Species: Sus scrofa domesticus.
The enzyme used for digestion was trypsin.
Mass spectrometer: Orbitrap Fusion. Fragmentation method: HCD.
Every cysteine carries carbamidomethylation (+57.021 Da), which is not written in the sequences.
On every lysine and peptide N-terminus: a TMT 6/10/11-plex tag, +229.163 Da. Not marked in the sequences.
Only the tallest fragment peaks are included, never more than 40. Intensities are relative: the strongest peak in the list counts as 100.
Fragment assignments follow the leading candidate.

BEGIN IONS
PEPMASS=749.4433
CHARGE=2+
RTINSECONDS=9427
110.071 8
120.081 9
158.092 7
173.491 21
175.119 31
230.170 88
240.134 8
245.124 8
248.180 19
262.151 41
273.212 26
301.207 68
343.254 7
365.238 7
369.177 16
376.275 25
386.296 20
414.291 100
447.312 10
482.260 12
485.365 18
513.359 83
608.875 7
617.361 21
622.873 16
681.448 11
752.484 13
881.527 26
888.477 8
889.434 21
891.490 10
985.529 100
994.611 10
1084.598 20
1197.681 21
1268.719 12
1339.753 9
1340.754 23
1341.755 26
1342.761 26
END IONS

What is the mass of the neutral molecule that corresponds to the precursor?
1496.872 Da. Working: subtract the proton mass 1.00728 from the m/z, then multiply by 2.

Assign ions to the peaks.
175.119 → y1 +R
262.151 → y2 +S
617.361 → y5 +LLE
888.477 → y8 +AAE
985.529 → y9 +P
1084.598 → y10 +V
1197.681 → y11 +L
301.207 → b1 +A
414.291 → b2 +L
513.359 → b3 +V
681.448 → b5 +PA
752.484 → b6 +A
881.527 → b7 +E
994.611 → b8 +L
158.092 → y1-NH3
245.124 → y2-NH3
273.212 → a1
386.296 → a2
485.365 → a3
240.134 → PAA internal
369.177 → PAAE internal
482.260 → PAAEL internal
230.170 → whole tag

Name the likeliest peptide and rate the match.
ALVPAAELLESR (confident, 99%)

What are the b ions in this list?
b1, b2, b3, b5, b6, b7 and b8.